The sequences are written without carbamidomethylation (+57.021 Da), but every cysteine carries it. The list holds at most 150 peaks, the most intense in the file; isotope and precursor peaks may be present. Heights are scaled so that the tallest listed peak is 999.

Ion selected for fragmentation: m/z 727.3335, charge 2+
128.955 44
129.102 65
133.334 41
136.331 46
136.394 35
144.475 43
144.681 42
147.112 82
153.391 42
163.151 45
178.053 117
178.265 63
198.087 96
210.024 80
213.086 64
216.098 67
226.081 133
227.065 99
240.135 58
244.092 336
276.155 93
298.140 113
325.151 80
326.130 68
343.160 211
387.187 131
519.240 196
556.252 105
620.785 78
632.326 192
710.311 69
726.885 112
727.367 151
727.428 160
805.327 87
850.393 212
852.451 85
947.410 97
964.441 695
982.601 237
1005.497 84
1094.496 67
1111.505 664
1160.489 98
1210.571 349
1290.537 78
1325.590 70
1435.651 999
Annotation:
m/z 147.112: y1 +K
m/z 276.155: y2 +E
m/z 519.240: y4 +NE
m/z 632.326: y5 +L
m/z 850.393: y6 +W[+31.9898]
m/z 964.441: y7 +N
m/z 1111.505: y8 +F
m/z 556.252: y8++
m/z 1210.571: y9 +V
m/z 1325.590: y10 +D
m/z 244.092: b2 +QD
m/z 343.160: b3 +V
m/z 129.102: y1-H2O
m/z 387.187: y3-H2O
m/z 947.410: y7-NH3
m/z 226.081: b2-H2O
m/z 227.065: b2-NH3
m/z 325.151: b3-H2O
m/z 326.130: b3-NH3
m/z 1160.489: b9-H2O
m/z 1290.537: b10-NH3
m/z 216.098: a2
Call: QDVFNW[+31.9898]LNEEK - probable
Monoisotopic mass: 1452.6521 Da
Intensity explained: 57%
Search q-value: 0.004
Protein: Serine/threonine-protein phosphatase 6 regulatory subunit 1 (Ppp6r1, Q7TSI3)
Position in protein: 180-190
Precursor neutral mass: 1452.652 Da
Residues the ladder does not order: N8-E9

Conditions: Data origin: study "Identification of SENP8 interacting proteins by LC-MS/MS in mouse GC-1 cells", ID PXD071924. Source species: Mus musculus. Experimental condition: strain: GC-1 spermatogonial cell line; material: cell lysate; extract: anti-Flag immunoprecipitation, in-gel digest. The proteins underwent trypsin digestion. Acquisition instrument: Orbitrap Fusion Lumos. These are deconvoluted peaks, so an ion of higher charge, the precursor included, can appear at its 1+ m/z.